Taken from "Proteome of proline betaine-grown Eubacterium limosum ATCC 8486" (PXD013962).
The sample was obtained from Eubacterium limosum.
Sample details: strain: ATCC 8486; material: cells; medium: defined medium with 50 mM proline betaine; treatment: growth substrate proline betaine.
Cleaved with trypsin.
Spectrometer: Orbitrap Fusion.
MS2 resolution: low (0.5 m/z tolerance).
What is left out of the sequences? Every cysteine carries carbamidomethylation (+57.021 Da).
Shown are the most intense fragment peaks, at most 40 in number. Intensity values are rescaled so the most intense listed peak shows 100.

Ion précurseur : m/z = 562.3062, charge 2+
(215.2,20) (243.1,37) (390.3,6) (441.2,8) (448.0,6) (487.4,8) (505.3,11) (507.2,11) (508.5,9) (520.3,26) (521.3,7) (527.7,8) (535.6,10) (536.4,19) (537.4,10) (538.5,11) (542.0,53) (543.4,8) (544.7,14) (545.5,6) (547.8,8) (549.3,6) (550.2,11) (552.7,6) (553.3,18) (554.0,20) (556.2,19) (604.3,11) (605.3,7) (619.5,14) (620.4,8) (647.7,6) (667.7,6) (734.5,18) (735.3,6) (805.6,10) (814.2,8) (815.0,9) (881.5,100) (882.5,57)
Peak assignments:
881.5	y7+
882.5	y7+ 13C
243.1	b2+
520.3	y4+
215.2	a2+
734.5	y6+
553.3	precursor-H2O++
619.5	y5+
505.3	b4+
604.3	b5+
441.2	y7++
521.3	y4+ 13C
735.3	y6+ 13C
390.3	b3+
Likeliest peptide: LEFDVPYLK
Conf.: 0.99
PTMs: none
Precursor mass error: +1.5 ppm
Share of listed intensity explained: 53%
From protein: Type I restriction modification DNA specificity domain-containing protein (B2M23_14870, A0AAC9QVW8)
Protein positions: 117-125
Protein's organism: Eubacterium limosum
Observed mass: 1122.598 Da
Stretches of unproven order: L1-E2, P6-K9